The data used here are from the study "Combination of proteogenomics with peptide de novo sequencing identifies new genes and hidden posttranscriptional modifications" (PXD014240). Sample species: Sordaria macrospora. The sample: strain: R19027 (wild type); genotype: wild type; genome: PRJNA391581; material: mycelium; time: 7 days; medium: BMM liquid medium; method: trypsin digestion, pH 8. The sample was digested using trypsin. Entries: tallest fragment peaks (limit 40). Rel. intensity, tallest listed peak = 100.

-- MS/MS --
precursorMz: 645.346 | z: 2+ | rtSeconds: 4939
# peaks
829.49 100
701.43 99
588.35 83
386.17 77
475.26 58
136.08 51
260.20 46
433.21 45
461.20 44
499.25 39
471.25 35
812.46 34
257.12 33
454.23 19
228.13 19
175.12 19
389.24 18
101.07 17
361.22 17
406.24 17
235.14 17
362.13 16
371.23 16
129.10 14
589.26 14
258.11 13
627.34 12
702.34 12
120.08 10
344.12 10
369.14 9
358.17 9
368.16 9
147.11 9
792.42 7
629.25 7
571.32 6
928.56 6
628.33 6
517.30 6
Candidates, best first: {"(-17.03)-QSYVQLLNSVR": "near certain"}
Theoretical neutral mass: 1288.6776 Da
Matched intensity: 62%
Cleavages seen: 7 of 10
From protein: Peptidase C14 caspase domain-containing protein (SMACR_00281, A0A8S9A945)
Protein positions: 426-436
Taxon: Sordaria macrospora
Neutral mass: 1288.677 Da
Order taken from the database: Q1-Y3, S9-V10
Annotation: 175.12 = y1 | 361.22 = y3 | 475.26 = y4 | 588.35 = y5 | 701.43 = y6 | 829.49 = y7 | 928.56 = y8 | 362.13 = b3 | 461.20 = b4 | 589.26 = b5 | 702.34 = b6 | 571.32 = y5-NH3 | 812.46 = y7-NH3 | 406.24 = y7-H2O++ | 344.12 = b3-H2O | 433.21 = a4 | 228.13 = int(VQ) | 101.07 = imm. Q | 136.08 = imm. Y